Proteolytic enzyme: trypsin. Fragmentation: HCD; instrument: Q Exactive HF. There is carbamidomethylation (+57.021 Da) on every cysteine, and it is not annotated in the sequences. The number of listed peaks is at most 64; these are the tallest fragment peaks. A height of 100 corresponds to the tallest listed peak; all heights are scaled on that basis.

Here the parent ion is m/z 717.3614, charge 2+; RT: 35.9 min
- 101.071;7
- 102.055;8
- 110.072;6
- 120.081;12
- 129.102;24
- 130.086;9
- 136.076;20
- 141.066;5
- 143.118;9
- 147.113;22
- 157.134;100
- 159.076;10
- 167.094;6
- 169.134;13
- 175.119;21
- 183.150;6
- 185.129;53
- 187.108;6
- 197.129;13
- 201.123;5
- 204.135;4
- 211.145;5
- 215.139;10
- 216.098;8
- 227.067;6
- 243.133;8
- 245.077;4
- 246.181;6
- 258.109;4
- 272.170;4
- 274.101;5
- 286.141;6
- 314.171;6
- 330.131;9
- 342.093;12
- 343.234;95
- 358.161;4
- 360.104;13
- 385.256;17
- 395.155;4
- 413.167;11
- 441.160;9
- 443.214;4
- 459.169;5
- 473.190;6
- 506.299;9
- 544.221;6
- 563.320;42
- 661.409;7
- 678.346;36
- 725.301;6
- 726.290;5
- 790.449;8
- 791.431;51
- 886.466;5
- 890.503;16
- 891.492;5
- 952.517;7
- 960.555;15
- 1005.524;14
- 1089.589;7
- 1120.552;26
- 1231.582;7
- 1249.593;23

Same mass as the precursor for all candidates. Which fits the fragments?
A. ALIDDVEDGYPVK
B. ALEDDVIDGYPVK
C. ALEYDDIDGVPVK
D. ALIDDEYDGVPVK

Choice B, ALEDDVIDGYPVK. Tally of matched b and y ions: 8 for A, 14 for B, 7 for C and 5 for D.

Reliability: 0.99
Fragment matches:
  102.06 imm E
  129.10 y1-H2O
  130.09 y1-NH3
  136.08 imm Y
  147.11 y1
  157.13 a2
  169.13 int(PV-CO)
  185.13 b2
  197.13 int(PV)
  215.14 int(LE-CO)
  227.07 int(ED-H2O)
  243.13 int(LE)
  245.08 int(ED)
  246.18 y2
  286.14 int(IDG)
  314.17 b3
  330.13 int(DDV)
  342.09 int(EDD-H2O)
  343.23 y3
  358.16 int(LED)
  360.10 int(EDD)
  443.21 int(DDVI)
  459.17 int(EDDV)
  473.19 int(LEDD)
  506.30 y4
  544.22 b5
  563.32 y5
  678.35 y6
  791.43 y7
  890.50 y8
  1005.52 y9
  1120.55 y10
  1231.58 y11-H2O
  1249.59 y11